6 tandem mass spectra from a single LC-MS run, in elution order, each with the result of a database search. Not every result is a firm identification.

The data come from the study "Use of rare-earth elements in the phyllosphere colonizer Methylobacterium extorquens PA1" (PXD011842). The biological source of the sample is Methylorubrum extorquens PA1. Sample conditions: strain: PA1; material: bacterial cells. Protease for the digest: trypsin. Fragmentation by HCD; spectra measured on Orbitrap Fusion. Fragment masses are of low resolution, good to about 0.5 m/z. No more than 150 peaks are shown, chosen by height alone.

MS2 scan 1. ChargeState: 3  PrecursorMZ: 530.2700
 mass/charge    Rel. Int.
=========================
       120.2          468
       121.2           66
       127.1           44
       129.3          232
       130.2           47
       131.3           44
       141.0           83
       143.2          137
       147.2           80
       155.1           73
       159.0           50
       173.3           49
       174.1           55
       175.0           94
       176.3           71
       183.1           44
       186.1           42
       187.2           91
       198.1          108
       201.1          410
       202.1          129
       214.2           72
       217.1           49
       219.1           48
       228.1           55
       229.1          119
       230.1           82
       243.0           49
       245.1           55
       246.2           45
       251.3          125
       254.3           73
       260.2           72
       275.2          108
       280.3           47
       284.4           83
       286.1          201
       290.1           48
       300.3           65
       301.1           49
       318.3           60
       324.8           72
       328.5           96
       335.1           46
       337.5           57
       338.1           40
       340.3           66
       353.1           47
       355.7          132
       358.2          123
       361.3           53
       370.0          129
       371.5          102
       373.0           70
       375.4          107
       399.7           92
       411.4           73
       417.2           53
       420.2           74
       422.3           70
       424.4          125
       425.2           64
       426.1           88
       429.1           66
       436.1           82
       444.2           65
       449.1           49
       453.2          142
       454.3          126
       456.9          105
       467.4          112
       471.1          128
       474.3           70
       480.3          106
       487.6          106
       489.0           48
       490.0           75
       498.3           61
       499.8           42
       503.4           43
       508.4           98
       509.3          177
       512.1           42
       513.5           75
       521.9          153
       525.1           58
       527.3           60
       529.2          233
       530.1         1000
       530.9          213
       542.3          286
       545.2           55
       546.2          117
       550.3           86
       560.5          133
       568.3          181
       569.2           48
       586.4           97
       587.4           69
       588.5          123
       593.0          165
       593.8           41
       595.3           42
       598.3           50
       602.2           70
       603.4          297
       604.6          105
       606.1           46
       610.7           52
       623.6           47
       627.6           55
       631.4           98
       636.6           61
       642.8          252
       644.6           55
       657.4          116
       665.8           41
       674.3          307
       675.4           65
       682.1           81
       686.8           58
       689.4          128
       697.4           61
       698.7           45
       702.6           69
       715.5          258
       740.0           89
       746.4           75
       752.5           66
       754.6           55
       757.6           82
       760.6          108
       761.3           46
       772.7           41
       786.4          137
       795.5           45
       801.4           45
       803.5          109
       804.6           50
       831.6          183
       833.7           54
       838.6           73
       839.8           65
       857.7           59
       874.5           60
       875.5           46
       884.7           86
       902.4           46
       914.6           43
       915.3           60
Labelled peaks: y1 at 147.2, y2 at 318.3, y3 at 417.2, y5 at 603.4, y7 at 803.5, y8 at 874.5, b5 at 471.1, b6 at 568.3, b7 at 715.5, b7(2+) at 358.2, b8 at 786.4, b9 at 915.3, b5-H2O at 453.2, b6-H2O at 550.3, a2 at 214.2, y6 or y13(2+) at 674.3, imm F at 120.2, b6+i at 569.2, y7+i at 804.6
Peptide matches:
* QLGGDPFAEAGEVK(carb)K (confidence 0.70)
* QLGGDPFAEAGEVKK(carb) (confidence 0.20)
Protein match: 30S ribosomal protein S1 (rpsA, A0A1S1P200); Species: Methylorubrum extorquens

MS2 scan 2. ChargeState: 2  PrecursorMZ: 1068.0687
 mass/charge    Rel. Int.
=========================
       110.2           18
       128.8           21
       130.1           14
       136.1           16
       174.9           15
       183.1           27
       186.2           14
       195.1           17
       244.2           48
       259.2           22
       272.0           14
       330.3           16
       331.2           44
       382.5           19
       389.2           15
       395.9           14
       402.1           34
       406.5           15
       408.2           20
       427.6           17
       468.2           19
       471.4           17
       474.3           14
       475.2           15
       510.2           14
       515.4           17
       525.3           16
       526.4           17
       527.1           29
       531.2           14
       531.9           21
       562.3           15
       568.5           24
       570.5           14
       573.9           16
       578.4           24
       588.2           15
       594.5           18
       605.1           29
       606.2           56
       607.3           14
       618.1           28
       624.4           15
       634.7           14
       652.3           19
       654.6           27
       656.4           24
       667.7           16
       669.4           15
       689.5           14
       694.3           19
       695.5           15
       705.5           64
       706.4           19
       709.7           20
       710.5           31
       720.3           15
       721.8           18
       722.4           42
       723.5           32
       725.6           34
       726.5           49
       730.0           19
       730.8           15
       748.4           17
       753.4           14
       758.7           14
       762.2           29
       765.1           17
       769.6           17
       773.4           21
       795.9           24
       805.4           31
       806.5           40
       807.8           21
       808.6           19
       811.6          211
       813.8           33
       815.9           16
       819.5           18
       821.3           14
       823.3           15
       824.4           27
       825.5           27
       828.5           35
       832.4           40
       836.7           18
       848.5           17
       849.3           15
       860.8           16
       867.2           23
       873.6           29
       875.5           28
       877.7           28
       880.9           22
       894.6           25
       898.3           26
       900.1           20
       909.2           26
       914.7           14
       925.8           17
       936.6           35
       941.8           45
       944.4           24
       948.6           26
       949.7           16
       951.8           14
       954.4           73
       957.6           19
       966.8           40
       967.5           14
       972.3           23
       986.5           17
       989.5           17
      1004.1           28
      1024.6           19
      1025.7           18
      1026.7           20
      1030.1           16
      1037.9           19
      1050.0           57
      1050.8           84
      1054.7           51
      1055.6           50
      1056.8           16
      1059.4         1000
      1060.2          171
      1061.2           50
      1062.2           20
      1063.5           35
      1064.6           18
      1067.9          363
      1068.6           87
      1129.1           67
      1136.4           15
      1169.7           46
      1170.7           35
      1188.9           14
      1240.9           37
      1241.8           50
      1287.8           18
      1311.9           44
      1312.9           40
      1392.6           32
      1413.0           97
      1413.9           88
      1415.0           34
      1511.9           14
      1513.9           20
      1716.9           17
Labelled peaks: y3 at 331.2, y7 at 725.6, y9 at 941.8, y10 at 1054.7, y11 at 1169.7, y12 at 1240.9, y13 at 1311.9, y13(2+) at 656.4, y14 at 1413.0, b8 at 722.4, b10 at 894.6, b7-NH3 at 606.2, b8-NH3 at 705.5, b9-H2O at 805.4, b9-NH3 at 806.5, b10-NH3 at 877.7, b11-NH3 at 948.6, b12-NH3 at 1063.5, b15-NH3 at 1392.6, b7-NH3+i at 607.3, b8-NH3+i at 706.4, b11-NH3+i at 949.7, b12-NH3+i at 1064.6, y11+i at 1170.7, y13+i at 1312.9, y14+i at 1413.9
Peptide matches:
* QVGSGGHVTAADLSEPLLAVGR with an M+1 precursor (confidence 0.99)
Mods: none

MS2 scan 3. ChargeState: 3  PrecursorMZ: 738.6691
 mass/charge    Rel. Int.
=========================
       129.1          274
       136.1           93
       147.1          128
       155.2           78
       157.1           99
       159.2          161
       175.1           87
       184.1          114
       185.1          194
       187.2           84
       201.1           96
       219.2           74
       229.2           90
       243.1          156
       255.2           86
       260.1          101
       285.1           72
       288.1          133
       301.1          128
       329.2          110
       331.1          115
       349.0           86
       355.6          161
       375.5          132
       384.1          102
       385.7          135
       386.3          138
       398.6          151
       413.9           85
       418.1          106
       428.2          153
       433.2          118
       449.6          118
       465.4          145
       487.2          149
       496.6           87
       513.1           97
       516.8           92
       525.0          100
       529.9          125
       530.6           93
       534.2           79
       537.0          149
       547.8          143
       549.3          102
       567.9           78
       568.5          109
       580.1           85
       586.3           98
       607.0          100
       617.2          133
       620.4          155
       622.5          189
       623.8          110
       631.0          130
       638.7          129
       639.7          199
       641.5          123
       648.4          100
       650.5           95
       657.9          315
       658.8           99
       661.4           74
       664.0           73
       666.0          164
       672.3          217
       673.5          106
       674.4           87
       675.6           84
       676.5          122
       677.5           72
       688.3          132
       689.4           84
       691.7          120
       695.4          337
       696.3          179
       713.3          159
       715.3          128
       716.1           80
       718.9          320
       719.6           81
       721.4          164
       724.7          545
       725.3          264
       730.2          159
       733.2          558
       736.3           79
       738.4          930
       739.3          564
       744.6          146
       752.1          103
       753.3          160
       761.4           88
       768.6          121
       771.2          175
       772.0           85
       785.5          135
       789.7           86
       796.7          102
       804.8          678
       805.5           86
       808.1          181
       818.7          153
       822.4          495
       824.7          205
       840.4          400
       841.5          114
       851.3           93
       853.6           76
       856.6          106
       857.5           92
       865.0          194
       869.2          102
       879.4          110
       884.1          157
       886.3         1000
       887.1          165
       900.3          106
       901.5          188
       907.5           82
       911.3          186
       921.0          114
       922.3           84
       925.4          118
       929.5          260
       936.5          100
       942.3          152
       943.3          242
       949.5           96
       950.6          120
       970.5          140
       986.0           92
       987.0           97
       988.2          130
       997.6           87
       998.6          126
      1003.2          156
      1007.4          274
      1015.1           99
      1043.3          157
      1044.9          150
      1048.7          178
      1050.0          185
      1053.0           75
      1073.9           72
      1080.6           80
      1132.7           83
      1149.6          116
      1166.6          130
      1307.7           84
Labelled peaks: y1 at 147.1, y7 at 753.3, y8 at 840.4, y9 at 911.3, y10(2+) at 525.0, y12 at 1307.7, y14(2+) at 804.8, y15(2+) at 886.3, y18(3+) at 695.4, b3 at 331.1, b7 at 907.5, b9 at 1166.6, y8-H2O at 822.4, imm Y at 136.1, y8+i at 841.5
Peptide matches:
* (carb)-SAEIYHYMQHASDYGLSAK (confidence 0.75)

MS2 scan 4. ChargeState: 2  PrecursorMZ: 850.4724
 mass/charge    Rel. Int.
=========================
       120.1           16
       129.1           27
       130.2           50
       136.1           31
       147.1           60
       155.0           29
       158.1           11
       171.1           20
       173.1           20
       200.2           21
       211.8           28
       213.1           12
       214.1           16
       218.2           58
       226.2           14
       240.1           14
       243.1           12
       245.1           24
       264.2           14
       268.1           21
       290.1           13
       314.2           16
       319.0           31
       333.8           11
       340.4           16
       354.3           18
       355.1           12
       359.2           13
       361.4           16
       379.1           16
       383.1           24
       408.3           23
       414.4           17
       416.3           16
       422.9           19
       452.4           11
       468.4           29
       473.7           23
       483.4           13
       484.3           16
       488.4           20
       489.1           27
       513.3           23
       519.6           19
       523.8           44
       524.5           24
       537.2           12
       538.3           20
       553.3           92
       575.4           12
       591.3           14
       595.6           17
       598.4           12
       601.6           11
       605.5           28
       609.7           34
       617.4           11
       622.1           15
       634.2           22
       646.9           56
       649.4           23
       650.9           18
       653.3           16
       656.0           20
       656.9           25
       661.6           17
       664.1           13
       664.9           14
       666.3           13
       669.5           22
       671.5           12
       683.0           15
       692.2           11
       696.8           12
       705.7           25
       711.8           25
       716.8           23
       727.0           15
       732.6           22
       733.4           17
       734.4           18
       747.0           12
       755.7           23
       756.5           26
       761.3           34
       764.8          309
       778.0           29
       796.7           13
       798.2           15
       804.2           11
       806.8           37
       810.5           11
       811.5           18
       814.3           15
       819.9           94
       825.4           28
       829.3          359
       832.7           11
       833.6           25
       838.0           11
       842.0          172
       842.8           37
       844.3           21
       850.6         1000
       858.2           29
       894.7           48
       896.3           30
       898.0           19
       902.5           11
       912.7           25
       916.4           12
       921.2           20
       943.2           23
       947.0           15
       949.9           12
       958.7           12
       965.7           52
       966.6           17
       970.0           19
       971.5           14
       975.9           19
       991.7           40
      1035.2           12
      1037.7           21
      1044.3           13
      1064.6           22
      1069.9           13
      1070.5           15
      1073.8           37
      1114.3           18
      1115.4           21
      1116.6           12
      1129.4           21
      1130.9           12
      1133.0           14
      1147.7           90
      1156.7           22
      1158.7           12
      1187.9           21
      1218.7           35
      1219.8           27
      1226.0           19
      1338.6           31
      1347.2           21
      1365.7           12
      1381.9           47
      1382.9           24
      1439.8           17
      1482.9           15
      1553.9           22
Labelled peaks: y1 at 147.1, y2 at 218.2, y8 at 894.7, y9 at 991.7, y14(2+) at 764.8, b1 at 173.1, b11 at 1218.7, b12 at 1381.9, b13 at 1482.9, b14 at 1553.9, y1-NH3 at 130.2, y2-H2O at 200.2, y5 or b5 at 553.3, y10 or b10 at 1147.7, imm Y at 136.1, b11+i at 1219.8, b12+i at 1382.9
Peptide matches:
* (carb)-EPGLIRPLLDAYTAK (confidence 0.85)
Mods: carbamylation on the N-terminus

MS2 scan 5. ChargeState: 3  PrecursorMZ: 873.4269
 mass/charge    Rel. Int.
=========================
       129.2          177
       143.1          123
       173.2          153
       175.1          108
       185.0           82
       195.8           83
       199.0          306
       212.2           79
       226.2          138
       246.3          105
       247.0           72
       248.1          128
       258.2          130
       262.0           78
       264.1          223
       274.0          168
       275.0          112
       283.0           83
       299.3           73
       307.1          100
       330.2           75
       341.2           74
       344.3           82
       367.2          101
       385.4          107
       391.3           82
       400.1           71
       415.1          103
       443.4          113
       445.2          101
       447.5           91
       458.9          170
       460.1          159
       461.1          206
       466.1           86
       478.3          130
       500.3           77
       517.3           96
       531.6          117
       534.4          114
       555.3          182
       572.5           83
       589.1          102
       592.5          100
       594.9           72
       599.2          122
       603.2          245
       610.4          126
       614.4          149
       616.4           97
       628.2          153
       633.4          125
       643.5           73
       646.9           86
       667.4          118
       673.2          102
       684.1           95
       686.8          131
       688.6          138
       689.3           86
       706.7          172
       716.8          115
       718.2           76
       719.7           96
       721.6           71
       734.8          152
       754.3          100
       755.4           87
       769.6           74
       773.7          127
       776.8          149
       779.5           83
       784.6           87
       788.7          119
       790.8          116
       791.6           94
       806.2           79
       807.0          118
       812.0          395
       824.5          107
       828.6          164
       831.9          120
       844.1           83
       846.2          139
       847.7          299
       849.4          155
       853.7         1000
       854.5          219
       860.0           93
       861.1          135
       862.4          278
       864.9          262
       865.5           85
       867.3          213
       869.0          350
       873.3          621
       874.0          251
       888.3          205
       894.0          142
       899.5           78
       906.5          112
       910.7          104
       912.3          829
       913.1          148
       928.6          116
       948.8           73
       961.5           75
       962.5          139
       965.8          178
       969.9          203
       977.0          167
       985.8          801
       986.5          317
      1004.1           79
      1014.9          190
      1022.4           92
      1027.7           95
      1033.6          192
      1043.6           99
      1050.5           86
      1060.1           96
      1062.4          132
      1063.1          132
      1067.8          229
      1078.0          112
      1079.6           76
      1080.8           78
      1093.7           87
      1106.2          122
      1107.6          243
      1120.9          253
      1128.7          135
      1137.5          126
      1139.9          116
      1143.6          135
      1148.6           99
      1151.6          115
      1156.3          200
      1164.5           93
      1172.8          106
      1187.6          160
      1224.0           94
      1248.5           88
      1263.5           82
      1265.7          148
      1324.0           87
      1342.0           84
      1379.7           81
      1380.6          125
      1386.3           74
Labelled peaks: y2 at 262.0, y3 at 391.3, y5 at 667.4, y9 at 1151.6, y10 at 1265.7, y10(2+) at 633.4, y12(2+) at 754.3, y13(2+) at 812.0, y16(2+) at 985.8, y18(2+) at 1128.7, b4 at 478.3, a2 at 264.1, y15(2+) or b15(2+) at 912.3
Peptide matches:
* QYADK(carb)FSLDELNQLDKIYEDK (confidence 0.90)
Mods: carbamylation on K5

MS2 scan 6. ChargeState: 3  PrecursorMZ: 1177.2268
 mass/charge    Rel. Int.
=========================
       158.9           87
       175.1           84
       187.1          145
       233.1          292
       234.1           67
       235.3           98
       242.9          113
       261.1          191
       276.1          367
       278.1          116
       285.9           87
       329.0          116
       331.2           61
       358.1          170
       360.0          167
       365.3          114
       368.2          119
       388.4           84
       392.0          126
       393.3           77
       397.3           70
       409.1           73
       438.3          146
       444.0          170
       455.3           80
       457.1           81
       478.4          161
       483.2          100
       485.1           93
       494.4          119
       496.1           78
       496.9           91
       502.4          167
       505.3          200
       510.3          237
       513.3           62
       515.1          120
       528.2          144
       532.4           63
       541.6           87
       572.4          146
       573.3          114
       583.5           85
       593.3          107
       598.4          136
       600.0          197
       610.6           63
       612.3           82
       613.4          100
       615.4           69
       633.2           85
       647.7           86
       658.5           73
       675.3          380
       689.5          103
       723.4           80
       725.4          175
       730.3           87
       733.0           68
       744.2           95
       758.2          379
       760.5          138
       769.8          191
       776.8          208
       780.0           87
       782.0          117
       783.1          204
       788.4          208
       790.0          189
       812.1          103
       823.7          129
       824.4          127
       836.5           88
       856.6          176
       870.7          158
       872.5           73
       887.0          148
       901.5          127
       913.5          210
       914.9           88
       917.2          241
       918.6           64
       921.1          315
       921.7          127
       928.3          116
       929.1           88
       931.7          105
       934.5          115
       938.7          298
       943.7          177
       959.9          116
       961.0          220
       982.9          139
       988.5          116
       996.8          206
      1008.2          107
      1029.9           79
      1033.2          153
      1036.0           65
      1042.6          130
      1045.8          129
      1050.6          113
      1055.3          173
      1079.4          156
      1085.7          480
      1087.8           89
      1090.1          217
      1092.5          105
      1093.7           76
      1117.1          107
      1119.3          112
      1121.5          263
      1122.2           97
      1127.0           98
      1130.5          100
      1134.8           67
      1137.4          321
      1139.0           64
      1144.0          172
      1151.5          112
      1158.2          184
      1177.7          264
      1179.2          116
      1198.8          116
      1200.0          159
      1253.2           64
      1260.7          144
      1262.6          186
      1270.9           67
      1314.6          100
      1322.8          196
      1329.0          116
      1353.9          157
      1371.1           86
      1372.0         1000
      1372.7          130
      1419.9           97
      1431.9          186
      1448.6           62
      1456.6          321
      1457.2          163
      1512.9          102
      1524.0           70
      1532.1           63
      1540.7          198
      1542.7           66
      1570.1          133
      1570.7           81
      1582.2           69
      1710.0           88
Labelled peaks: y1 at 175.1, y2 at 276.1, y15(2+) at 921.1, y20(2+) at 1200.0, y22(2+) at 1322.8, y23(2+) at 1371.1, y25(2+) at 1456.6, y26(2+) at 1512.9, b2 at 261.1, b4 at 505.3, b6 at 675.3, b7 at 788.4, b10 at 1130.5, b20(2+) at 1198.8, b22(2+) at 1270.9, y5-NH3 at 615.4, a2 at 233.1, b27(2+) or y27(2+) at 1570.1
Peptide matches:
* LFEDIGLPNMSIENDRFMLC(cam)GSPEMIKDTR with an M+1 precursor (confidence 0.75)